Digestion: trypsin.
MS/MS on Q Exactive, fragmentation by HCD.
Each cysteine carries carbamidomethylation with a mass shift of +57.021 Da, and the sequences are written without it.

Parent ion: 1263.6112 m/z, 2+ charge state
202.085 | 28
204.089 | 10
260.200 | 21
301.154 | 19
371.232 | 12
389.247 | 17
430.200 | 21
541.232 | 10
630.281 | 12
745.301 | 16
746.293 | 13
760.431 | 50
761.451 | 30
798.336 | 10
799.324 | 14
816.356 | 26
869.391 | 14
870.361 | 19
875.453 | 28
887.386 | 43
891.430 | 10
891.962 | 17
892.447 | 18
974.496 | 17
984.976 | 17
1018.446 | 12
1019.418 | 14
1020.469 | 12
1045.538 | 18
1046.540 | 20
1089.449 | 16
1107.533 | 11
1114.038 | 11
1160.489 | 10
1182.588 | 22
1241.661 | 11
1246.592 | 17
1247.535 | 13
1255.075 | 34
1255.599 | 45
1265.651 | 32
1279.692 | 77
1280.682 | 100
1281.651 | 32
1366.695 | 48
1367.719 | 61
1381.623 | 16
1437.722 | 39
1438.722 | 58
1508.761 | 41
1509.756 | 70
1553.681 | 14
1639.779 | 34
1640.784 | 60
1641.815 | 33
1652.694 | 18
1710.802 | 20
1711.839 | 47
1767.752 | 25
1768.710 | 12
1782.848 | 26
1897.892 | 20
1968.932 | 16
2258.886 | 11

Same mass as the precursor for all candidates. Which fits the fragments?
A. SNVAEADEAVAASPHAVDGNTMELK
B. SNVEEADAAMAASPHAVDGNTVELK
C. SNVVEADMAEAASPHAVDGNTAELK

Chosen: B (SNVEEADAAMAASPHAVDGNTVELK). Looking at matched b and y ions, we get 5 for A, 19 for B and 3 for C.

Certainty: 99%
Fragment annotation:
260.200  y2
760.431  y7
875.453  y8
1045.538  y10
1182.588  y11
1366.695  y13
1437.722  y14
1508.761  y15
1639.779  y16
891.430  y18++
202.085  b2
301.154  b3
430.200  b4
630.281  b6
745.301  b7
887.386  b9
1089.449  b11
1160.489  b12
1247.535  b13
371.232  y3-H2O
541.232  b5-H2O
798.336  b8-H2O
799.324  b8-NH3
870.361  b9-NH3
1255.075  prec-NH3++
1046.540  y10 13C
1438.722  y14 13C
1509.756  y15 13C
1640.784  y16 13C